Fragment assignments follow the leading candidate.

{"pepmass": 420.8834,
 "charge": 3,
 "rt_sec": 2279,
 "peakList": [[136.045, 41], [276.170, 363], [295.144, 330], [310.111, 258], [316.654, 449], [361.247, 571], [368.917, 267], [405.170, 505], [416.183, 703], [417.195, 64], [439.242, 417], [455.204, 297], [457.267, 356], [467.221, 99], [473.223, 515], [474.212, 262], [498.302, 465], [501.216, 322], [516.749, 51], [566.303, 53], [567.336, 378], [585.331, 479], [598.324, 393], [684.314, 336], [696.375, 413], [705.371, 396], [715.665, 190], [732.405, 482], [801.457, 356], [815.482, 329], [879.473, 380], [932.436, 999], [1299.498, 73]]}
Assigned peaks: 361.247 = y(3) +TIK | 498.302 = y(4) +H | 585.331 = y(5) +S | 732.405 = y(6) +F | 879.473 = y(7) +F | 567.336 = y(5)-H2O
Leading candidate: AYFFFSHTIK
Reliability: 0.99
Error: -4.4 ppm; Intensity explained: 24%; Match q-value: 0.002; Neutral mass: 1259.628 Da; Order not fixed by the main ion series: A1-F3, T8-K10

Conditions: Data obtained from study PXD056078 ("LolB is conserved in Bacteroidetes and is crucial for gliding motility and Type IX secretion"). Sample: Flavobacterium johnsoniae. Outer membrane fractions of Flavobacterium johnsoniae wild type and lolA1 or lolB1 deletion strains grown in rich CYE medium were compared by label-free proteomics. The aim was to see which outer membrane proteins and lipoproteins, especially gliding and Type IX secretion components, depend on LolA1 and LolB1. Proteins were proteolysed with trypsin. The mass spectrometer used for acquisition was timsTOF Pro.